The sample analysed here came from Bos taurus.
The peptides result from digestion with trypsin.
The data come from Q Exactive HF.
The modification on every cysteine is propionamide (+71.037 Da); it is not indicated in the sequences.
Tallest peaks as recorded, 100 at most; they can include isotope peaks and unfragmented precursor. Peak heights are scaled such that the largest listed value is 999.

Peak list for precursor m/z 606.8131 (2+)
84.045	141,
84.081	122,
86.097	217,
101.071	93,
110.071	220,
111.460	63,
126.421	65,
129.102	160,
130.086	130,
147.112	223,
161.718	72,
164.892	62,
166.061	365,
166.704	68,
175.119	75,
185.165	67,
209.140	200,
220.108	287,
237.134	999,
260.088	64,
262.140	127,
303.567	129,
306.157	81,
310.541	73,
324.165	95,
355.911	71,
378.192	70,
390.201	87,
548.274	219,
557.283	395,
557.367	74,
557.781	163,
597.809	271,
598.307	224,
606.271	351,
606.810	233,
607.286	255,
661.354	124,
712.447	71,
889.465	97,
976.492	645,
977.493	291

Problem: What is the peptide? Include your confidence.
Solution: VHSEVASLQDK
Probability correct: 99%

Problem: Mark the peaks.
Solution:
m/z 147.11: y1
m/z 262.14: y2
m/z 390.20: y3
m/z 661.35: y6
m/z 889.47: y8
m/z 976.49: y9
m/z 557.28: y10^2
m/z 237.13: b2
m/z 324.17: b3
m/z 129.10: y1-H2O
m/z 130.09: y1-NH3
m/z 548.27: y10-H2O^2
m/z 306.16: b3-H2O
m/z 209.14: a2
m/z 597.81: parent-H2O^2
m/z 606.81: parent^2
m/z 84.05: imm E-H2O
m/z 84.08: imm K-NH3
m/z 86.10: imm L/I
m/z 101.07: imm Q
m/z 110.07: imm H
m/z 557.78: y10^2+i
m/z 598.31: parent-H2O^2+i
m/z 977.49: y9+i

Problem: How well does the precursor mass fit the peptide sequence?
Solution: By calculation the m/z is 606.8146, which means an error of -2.4 ppm.